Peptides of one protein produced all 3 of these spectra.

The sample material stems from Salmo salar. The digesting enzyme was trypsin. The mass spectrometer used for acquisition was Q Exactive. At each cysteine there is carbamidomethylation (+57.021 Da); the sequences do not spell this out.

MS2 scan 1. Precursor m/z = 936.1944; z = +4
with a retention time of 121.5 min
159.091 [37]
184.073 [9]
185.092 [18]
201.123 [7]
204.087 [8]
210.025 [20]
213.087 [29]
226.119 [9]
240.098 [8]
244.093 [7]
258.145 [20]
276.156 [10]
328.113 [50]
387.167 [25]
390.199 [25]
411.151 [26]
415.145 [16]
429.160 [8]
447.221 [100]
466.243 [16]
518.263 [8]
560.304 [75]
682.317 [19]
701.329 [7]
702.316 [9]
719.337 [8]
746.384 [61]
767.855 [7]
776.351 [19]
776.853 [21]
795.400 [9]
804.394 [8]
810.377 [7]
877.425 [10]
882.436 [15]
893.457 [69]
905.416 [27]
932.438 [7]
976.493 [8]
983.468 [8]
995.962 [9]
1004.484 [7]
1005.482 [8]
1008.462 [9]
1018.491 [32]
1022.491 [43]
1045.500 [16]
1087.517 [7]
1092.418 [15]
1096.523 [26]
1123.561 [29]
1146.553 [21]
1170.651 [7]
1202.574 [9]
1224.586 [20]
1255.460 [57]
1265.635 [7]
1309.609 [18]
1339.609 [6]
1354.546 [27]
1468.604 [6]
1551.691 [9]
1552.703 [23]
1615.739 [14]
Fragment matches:
y2: 276.156
y3: 390.199
y4: 447.221
y5: 560.304
y6: 746.384
y7: 893.457
y8: 1022.491
y9: 1123.561
y10: 1224.586
y11: 1339.609
y13: 1551.691
y13++: 776.351
y25+++: 1008.462
b6: 719.337
b7: 905.416
b8: 1018.491
b9: 1146.553
b10: 1309.609
b16++: 995.962
y2-H2O: 258.145
y8-H2O: 1004.484
y8-NH3: 1005.482
b6-H2O: 701.329
b6-NH3: 702.316
b14-NH3++: 877.425
b18-NH3++: 1087.517
int. SP: 185.092
int. LS: 201.123
int. PD: 213.087
int. NE: 244.093
int. PDD: 328.113
int. SPDD: 415.145
int. PDDT: 429.160
Imm-W: 159.091
y13++ isotope: 776.853
Potential peptides:
1) VDFNKDWIQYKEGFGYLSPDDTTEFWLGNEK (99%)

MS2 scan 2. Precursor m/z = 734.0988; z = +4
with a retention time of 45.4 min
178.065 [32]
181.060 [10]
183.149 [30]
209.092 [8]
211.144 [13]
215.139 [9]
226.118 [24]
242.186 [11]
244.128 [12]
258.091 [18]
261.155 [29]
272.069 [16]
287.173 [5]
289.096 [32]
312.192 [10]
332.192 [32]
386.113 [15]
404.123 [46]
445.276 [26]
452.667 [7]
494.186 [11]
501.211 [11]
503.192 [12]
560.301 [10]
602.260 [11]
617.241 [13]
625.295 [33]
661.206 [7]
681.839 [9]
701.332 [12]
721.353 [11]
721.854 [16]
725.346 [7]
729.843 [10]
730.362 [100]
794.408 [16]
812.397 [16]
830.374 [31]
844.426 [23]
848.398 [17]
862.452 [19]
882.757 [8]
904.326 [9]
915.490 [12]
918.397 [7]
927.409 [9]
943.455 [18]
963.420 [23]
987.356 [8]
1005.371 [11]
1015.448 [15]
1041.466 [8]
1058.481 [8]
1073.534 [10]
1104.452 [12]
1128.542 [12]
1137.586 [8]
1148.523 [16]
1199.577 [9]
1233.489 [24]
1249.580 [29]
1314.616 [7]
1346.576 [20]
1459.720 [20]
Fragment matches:
y2: 261.155
y3: 332.192
y4: 445.276
y5: 560.301
y7: 848.398
y8: 963.420
y10: 1148.523
y11: 1249.580
y11++: 625.295
y12++: 681.839
y13: 1459.720
y13++: 730.362
y14++: 794.408
b2: 289.096
b3: 404.123
b5: 661.206
b7: 904.326
b7++: 452.667
b8: 1005.371
b8++: 503.192
b9: 1104.452
b10: 1233.489
b10++: 617.241
b11: 1346.576
b21+++: 830.374
y2-NH3: 244.128
y13-H2O++: 721.353
y13-NH3++: 721.854
b2-NH3: 272.069
b3-H2O: 386.113
b8-H2O: 987.356
b8-H2O++: 494.186
parent-NH3++++: 729.843
int. PI-CO: 183.149
int. PI: 211.144
int. IT: 215.139
int. IK: 242.186
int. PC: 258.091
int. TGK: 287.173
int. PIT: 312.192
int. DPCK: 501.211
int. PCKDT: 602.260
int. PCKDTV: 701.332
Potential peptides:
1) CQDPCKDTVEIKPITGKDCQDIANK (99%)

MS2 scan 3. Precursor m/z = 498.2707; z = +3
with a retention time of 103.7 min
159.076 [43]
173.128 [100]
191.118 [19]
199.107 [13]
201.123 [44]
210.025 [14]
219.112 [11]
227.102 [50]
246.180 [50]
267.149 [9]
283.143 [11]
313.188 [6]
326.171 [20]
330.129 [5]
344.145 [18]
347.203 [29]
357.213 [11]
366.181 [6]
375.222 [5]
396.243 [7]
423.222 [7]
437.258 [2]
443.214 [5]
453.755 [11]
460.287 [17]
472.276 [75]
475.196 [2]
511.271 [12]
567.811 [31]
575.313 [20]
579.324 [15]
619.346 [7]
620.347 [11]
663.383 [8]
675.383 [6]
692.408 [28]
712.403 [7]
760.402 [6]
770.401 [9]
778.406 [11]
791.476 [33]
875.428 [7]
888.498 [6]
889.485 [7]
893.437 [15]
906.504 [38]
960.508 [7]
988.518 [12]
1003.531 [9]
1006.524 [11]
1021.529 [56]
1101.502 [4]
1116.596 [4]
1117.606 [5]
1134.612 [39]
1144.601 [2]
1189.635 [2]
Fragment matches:
y3: 423.222
y4: 579.324
y5: 692.408
y6: 791.476
y6++: 396.243
y7: 906.504
y7++: 453.755
y8: 1021.529
y8++: 511.271
y9: 1134.612
y9++: 567.811
b2: 159.076
b5: 472.276
y5-NH3: 675.383
y7-H2O: 888.498
y7-NH3: 889.485
y9-H2O: 1116.596
int. SI-CO: 173.128
int. SI: 201.123
int. DDV: 330.129
int. LDD: 344.145
int. LDDV: 443.214
y9-H2O isotope: 1117.606
Potential peptides:
1) SASILDDVLRFEK (99%)

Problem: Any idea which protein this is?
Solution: Fibrinogen gamma chain (fgg, A0A1S3RF10).

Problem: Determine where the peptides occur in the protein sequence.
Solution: SASILDDVLRFEK (105-117), CQDPCKDTVEIKPITGKDCQDIANK (154-178), VDFNKDWIQYKEGFGYLSPDDTTEFWLGNEK (221-251).

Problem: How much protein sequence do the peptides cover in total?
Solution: 69 of 429 amino acid residues (16%).